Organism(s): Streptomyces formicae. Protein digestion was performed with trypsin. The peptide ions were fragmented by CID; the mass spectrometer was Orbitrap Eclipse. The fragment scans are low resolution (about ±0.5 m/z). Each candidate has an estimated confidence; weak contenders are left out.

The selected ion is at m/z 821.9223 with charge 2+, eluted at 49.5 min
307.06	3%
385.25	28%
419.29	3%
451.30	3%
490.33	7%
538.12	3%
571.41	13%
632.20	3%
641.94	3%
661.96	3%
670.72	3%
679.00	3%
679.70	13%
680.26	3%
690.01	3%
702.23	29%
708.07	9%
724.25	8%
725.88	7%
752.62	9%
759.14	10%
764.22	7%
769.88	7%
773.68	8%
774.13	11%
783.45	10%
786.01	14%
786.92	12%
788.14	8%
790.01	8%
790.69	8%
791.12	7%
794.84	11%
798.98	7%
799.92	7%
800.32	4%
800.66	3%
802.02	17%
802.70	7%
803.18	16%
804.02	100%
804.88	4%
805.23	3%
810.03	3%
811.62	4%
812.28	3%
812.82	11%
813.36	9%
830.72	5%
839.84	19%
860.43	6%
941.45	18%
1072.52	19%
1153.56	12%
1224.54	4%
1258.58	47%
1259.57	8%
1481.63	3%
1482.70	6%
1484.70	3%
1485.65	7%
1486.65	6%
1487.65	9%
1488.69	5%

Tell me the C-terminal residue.
R, that is, arginine.

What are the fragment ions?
{"y_3 +PIR": 385.25, "y_5 +AD": 571.41, "y_7 +PD": 783.45, "y_9 +SA": 941.45, "y_11 +PD": 1153.56, "y_12 +A": 1224.54, "b_1 +[TMTpro]-N": 419.29, "b_2 +A": 490.33, "b_4 +PD": 702.23, "b_6 +SA": 860.43, "b_8 +PD": 1072.52, "b_10 +AD": 1258.58, "precursor-H2O++": 812.82, "b_10 iso1": 1259.57}

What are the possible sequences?
[TMTpro]-NAPDSAPDADPIR [very strong]